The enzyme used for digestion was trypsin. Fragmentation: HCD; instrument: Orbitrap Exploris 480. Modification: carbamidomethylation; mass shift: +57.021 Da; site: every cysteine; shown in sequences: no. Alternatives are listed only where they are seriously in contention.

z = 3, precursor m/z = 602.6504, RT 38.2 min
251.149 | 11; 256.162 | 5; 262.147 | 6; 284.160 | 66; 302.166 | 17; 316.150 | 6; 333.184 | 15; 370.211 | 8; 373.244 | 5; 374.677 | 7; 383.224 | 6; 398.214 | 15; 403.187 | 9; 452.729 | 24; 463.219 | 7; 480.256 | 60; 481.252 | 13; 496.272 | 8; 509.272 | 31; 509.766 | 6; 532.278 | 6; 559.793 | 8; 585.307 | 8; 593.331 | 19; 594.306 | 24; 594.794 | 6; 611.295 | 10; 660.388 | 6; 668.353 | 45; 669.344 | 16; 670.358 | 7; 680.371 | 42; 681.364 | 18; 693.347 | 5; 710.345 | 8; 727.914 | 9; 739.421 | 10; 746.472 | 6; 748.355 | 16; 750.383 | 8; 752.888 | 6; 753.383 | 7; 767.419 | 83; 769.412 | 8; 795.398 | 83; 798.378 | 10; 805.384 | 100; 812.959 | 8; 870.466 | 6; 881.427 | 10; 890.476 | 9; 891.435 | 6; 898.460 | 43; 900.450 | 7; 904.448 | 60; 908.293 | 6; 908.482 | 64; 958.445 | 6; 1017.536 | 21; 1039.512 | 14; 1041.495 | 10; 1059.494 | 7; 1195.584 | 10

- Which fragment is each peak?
  251.149 b2 | 262.147 y2 | 316.150 int IDS | 333.184 y3 | 398.214 b3 | 463.219 int DSLF | 480.256 y4 | 593.331 y5 | 668.353 b6 | 680.371 y6 | 739.421 a7 | 750.383 b7-NH3 | 767.419 b7 | 795.398 y7 | 870.466 a8 | 881.427 b8-NH3 | 890.476 y8-H2O | 898.460 b8 | 908.482 y8 | 1039.512 y9 | 1195.584 b11-H2O

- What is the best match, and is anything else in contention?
  1. IHFVGNVMIDSLFASR, very high
Another precursor seems to contribute: STLVGHDTFTK [z=2] - 496.272 y4 | 710.345 b7 | 748.355 y6 | 805.384 y7 | 904.448 y8 | 1017.536 y9